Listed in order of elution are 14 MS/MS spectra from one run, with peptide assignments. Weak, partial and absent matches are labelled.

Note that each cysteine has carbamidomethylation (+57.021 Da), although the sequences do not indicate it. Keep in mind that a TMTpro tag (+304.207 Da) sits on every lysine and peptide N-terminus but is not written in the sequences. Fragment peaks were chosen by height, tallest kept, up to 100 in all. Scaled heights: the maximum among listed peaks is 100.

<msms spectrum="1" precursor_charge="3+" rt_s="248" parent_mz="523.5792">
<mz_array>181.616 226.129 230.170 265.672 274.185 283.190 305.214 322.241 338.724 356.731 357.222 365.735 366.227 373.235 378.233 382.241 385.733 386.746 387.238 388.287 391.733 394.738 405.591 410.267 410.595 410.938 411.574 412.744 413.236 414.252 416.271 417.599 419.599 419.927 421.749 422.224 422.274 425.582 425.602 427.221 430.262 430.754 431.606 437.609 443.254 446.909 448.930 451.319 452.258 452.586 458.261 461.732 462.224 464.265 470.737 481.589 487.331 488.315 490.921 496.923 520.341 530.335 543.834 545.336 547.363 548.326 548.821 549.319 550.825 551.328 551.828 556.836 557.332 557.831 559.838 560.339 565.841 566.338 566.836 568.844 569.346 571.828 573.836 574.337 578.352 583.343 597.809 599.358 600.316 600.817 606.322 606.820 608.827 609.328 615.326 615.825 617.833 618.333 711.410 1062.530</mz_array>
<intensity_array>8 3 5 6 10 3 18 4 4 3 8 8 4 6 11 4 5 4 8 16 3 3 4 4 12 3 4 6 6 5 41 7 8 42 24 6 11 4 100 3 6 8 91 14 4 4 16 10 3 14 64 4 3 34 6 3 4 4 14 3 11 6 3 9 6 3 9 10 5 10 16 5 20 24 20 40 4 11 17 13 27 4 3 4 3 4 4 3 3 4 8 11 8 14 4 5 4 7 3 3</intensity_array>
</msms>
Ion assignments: none made
Proposed sequence: unknown

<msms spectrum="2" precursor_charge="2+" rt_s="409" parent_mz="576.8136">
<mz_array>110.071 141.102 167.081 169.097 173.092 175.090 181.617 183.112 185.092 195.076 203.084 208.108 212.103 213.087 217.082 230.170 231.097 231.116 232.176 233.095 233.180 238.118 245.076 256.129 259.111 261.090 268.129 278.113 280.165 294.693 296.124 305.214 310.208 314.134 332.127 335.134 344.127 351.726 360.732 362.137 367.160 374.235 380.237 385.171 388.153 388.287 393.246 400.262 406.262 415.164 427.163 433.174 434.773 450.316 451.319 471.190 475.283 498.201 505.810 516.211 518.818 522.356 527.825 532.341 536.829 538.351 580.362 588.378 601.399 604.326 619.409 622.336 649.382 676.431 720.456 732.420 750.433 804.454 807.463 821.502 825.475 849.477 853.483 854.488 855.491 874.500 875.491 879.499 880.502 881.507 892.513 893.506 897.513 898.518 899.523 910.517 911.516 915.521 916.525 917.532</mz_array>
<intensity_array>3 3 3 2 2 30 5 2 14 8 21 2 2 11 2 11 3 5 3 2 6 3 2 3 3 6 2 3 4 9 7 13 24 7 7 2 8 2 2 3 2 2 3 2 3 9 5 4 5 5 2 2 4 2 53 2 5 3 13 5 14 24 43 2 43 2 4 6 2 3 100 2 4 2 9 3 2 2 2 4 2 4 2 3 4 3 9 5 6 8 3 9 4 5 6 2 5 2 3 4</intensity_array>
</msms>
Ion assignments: none made
Proposed sequence: unassigned

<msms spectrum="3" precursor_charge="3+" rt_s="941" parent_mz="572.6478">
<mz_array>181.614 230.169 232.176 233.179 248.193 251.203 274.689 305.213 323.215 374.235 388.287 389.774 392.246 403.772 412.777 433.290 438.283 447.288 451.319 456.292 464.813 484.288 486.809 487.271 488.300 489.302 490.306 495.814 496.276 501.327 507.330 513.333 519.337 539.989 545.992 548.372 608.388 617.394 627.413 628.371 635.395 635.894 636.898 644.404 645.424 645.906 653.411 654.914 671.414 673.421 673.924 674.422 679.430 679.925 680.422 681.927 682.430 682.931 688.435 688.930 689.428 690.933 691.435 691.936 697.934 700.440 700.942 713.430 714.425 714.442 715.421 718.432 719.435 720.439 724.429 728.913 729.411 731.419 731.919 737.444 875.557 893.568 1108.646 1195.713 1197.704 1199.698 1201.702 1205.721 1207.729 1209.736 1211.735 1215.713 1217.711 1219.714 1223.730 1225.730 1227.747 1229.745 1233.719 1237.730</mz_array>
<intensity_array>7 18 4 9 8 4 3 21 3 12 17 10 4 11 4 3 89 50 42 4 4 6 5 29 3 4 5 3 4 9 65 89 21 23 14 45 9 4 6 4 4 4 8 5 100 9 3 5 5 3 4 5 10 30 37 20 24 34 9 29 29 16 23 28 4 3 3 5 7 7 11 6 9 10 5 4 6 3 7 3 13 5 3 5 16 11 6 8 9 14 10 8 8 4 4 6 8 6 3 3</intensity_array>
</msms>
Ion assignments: none made
Proposed sequence: unknown

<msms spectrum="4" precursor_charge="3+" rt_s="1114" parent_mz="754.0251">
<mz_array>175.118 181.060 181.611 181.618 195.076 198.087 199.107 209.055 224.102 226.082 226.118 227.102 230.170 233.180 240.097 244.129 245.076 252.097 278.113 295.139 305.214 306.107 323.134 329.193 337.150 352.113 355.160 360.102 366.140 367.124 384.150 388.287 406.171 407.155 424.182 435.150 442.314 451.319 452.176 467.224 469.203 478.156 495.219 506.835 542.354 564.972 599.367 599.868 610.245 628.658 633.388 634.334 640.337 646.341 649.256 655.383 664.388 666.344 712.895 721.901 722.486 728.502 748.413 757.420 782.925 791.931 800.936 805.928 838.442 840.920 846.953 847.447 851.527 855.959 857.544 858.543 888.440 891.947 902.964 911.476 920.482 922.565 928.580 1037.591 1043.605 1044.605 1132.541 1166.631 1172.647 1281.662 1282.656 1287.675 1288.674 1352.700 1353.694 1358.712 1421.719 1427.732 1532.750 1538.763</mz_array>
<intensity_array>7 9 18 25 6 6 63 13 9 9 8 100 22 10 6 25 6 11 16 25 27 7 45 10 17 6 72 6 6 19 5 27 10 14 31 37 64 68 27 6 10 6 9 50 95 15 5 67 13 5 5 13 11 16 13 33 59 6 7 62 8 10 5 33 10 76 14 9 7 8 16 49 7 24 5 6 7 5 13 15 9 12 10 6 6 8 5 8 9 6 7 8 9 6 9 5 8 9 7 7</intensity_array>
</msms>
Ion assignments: none made
Proposed sequence: unknown

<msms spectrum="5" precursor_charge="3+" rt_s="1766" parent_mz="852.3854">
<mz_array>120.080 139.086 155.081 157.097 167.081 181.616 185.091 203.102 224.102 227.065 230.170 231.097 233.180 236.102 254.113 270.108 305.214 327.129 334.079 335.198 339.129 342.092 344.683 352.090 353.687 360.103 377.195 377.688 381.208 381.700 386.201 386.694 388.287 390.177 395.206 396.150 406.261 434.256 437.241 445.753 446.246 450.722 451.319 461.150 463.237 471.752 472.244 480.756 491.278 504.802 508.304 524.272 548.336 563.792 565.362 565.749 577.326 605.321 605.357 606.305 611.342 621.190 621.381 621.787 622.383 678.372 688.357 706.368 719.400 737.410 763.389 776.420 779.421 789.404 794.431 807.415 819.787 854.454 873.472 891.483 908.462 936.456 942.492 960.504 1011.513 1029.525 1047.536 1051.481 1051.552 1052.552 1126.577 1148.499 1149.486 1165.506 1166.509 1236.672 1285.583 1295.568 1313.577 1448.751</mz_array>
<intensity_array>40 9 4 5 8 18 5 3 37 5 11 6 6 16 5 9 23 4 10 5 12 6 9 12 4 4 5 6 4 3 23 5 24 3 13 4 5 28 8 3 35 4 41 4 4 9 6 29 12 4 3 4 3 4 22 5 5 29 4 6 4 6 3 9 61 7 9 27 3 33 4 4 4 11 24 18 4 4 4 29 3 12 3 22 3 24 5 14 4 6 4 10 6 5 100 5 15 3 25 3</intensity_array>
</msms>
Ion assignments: none made
Proposed sequence: unknown

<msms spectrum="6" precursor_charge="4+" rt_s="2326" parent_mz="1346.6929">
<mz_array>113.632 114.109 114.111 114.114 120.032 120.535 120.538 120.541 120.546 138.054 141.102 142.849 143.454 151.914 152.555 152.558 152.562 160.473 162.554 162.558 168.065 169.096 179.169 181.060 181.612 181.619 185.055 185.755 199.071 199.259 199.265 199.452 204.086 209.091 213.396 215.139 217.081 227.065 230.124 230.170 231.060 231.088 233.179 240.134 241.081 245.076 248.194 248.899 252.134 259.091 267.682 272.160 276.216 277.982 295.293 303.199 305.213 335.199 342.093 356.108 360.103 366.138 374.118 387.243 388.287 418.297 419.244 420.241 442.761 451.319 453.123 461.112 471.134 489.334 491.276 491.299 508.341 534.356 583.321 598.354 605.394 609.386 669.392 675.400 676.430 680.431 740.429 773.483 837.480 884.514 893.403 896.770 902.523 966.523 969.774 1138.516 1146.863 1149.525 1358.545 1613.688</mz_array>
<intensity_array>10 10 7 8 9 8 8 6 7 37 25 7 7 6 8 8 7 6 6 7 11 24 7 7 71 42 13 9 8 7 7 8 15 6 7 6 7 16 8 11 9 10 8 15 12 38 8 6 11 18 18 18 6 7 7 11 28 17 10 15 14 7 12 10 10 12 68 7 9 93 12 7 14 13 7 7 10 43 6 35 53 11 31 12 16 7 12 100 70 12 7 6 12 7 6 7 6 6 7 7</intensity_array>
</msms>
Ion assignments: none made
Proposed sequence: none found

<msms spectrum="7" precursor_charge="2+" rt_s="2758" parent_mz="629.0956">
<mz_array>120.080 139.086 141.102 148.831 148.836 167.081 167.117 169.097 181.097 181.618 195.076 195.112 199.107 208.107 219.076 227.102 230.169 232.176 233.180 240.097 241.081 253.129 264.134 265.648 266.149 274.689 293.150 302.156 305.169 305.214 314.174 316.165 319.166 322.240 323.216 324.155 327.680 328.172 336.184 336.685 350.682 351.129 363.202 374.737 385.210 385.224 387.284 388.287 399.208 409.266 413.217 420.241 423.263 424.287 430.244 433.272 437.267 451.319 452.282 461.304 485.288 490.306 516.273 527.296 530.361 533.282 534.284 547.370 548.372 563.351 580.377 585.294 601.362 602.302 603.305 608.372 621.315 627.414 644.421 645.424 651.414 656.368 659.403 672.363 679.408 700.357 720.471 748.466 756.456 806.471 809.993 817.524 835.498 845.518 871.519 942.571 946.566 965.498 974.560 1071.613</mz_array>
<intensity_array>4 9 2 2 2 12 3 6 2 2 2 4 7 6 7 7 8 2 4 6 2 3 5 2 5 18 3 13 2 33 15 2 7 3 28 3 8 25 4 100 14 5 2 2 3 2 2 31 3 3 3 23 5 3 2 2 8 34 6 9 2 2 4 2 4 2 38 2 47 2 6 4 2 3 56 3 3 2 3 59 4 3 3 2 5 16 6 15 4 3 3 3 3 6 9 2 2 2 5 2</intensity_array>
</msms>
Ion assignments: none made
Proposed sequence: unidentified

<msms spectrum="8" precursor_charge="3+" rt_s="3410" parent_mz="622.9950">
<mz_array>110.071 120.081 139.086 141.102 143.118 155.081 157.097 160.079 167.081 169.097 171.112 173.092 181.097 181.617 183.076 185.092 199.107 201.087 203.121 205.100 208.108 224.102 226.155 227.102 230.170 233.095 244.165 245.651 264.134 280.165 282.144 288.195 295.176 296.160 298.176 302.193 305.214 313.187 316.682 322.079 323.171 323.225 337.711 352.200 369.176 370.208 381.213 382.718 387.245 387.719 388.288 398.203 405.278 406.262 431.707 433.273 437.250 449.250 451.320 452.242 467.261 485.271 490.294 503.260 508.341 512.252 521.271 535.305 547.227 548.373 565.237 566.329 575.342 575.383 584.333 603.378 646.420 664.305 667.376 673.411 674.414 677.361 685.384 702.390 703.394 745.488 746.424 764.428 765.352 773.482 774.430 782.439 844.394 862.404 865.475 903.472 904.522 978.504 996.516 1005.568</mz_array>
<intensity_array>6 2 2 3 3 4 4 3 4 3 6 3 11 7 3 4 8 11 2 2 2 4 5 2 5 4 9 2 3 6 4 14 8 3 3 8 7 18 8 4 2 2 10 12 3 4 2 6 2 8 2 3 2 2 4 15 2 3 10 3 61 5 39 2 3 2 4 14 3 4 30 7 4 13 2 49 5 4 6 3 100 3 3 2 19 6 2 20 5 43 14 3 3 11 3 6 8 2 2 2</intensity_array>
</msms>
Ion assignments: none made
Proposed sequence: none found

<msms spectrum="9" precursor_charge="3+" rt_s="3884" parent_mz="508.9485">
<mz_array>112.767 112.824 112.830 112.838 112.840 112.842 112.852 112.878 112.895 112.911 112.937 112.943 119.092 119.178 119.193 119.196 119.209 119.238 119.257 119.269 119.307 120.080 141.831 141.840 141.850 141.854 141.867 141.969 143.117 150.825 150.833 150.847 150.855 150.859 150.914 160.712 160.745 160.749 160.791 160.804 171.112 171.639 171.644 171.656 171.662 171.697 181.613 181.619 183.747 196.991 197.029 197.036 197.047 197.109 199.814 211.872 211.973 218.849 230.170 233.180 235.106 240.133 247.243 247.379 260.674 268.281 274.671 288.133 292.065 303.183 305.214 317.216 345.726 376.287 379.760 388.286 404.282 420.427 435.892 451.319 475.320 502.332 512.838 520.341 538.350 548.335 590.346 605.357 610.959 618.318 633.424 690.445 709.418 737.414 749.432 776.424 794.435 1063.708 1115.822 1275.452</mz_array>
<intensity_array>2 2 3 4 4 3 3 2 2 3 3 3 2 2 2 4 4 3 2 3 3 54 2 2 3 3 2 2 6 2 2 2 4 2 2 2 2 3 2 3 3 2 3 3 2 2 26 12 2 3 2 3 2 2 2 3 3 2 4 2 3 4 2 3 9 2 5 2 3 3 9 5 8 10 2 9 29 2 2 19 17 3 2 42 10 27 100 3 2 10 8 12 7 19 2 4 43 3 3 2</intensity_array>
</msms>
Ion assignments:
  451.319 y_1+
  618.318 y_2+
  404.282 b_1+
  475.320 b_2+
  590.346 b_3+
  737.414 b_4+
  794.435 b_5+
  520.341 y_2-H3PO4+
  260.674 y_2-H3PO4++
  633.424 y_3-H3PO4+
  317.216 y_3-H3PO4++
  690.445 y_4-H3PO4+
  345.726 y_4-H3PO4++
  776.424 b_5-H2O+
  376.287 a_1+
  709.418 a_4+
  143.117 internal-GL-CO
  171.112 internal-GL
  120.080 Imm-F
  305.214 tag ion
Proposed sequence: VADFGLS(+79.97)K
Chance of being right: 0.98

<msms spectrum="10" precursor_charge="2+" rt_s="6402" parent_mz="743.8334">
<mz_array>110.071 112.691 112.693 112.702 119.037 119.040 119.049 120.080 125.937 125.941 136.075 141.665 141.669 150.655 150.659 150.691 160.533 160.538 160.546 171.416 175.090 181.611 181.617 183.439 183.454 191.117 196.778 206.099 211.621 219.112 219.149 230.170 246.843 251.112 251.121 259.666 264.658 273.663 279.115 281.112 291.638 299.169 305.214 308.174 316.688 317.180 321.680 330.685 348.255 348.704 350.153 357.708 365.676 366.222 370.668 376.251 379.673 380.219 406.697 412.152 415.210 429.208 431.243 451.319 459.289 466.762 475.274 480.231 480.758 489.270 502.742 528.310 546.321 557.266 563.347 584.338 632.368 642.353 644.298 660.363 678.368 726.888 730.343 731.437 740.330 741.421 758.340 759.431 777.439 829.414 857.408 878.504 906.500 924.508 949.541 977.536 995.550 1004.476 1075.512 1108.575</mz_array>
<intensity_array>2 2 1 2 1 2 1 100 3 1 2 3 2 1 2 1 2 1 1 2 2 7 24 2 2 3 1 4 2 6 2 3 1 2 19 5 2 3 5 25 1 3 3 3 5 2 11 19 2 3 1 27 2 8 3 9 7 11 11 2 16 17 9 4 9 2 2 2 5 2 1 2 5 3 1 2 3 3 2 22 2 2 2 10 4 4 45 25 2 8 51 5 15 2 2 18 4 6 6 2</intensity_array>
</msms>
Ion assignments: none made
Proposed sequence: none found

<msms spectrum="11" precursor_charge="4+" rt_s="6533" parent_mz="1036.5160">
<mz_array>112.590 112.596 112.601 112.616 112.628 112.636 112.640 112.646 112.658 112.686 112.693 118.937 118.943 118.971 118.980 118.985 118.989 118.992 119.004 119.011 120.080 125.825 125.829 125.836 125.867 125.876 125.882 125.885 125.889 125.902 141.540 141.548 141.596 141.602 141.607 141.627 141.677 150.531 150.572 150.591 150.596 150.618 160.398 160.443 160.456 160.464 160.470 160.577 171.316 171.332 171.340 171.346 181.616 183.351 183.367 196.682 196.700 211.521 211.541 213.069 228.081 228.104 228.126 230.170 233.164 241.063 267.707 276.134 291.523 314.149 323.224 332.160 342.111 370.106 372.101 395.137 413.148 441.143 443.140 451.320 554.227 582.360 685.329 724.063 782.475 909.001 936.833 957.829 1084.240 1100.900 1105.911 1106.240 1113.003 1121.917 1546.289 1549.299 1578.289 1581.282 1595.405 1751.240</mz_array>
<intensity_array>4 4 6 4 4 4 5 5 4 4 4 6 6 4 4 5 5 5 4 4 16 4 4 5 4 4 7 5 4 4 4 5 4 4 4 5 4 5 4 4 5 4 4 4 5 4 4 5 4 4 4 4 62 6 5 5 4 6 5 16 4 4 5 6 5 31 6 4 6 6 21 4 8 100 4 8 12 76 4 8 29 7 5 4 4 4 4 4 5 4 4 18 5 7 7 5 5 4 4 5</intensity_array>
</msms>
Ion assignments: none made
Proposed sequence: none found

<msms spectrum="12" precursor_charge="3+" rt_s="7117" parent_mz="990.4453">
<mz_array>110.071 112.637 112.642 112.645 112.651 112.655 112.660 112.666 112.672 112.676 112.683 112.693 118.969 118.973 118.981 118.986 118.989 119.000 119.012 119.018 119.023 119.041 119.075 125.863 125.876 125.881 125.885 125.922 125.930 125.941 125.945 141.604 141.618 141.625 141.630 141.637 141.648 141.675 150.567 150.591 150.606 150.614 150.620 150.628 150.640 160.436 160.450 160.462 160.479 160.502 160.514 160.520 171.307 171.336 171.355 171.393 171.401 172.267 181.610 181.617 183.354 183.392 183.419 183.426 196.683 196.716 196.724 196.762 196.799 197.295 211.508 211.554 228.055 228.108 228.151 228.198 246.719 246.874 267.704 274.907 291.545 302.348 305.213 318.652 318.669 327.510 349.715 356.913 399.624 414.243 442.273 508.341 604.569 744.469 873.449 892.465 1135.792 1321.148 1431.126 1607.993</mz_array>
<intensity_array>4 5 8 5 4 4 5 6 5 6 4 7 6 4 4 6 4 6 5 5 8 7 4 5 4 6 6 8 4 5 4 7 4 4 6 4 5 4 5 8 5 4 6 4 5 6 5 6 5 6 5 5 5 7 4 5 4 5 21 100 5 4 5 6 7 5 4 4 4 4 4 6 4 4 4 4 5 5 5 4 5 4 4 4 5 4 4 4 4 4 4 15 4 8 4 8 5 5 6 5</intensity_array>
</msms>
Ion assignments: none made
Proposed sequence: not identified

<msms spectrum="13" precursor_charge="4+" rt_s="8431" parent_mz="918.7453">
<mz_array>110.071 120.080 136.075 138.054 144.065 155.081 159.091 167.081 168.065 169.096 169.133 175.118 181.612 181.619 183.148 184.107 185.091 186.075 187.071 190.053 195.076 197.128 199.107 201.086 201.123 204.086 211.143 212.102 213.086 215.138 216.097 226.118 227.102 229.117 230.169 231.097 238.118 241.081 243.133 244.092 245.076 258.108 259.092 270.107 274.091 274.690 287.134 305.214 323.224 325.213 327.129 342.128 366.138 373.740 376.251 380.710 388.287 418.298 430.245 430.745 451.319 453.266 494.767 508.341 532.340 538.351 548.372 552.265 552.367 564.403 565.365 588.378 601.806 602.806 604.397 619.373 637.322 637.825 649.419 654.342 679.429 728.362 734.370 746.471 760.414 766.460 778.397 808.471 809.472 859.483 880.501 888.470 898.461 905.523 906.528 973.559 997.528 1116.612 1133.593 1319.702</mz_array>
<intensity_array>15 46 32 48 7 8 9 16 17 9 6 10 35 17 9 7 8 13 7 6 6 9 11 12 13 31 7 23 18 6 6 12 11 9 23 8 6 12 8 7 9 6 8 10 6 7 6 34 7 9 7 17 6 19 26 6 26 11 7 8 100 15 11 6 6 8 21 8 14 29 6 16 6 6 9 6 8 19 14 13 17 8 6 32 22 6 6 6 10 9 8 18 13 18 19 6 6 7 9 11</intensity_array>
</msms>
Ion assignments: none made
Proposed sequence: no reliable match
Several fragments fit a peptide of similar m/z: APSAEVEMTAYVILAHVTAQPAPNPEDLK (4+), giving y_1+ 451.319, y_2+ 564.403, y_3+ 679.429, b_5+ 760.414, y_4+ 808.471, b_6+ 859.483, y_5+ 905.523

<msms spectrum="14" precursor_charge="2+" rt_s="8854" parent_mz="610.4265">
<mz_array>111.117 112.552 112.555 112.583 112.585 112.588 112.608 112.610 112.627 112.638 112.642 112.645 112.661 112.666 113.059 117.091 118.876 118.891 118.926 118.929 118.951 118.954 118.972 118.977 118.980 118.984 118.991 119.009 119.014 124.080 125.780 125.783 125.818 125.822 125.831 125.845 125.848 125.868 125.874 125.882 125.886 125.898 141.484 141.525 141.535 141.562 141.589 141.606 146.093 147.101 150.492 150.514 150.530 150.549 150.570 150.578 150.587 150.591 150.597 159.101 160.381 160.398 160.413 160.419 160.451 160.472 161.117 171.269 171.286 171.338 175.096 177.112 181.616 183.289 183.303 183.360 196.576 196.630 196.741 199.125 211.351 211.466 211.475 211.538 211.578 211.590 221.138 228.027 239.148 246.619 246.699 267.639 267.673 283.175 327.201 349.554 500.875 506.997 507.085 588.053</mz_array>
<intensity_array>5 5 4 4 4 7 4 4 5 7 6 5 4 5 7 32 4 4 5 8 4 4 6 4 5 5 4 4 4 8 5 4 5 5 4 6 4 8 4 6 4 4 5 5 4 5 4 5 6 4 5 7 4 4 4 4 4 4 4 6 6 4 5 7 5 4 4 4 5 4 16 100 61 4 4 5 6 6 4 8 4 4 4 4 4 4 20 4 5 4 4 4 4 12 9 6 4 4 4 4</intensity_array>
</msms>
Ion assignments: none made
Proposed sequence: unknown

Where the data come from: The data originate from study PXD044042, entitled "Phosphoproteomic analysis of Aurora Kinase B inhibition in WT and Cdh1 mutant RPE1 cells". organism=Homo sapiens. Conditions of this sample: strain: RPE1; material: cells; tmt mix: wild type and Cdh1 mutant, barasertib and untreated. Proteins were subjected to digestion with trypsin. Spectra were recorded on Orbitrap Eclipse using HCD fragmentation.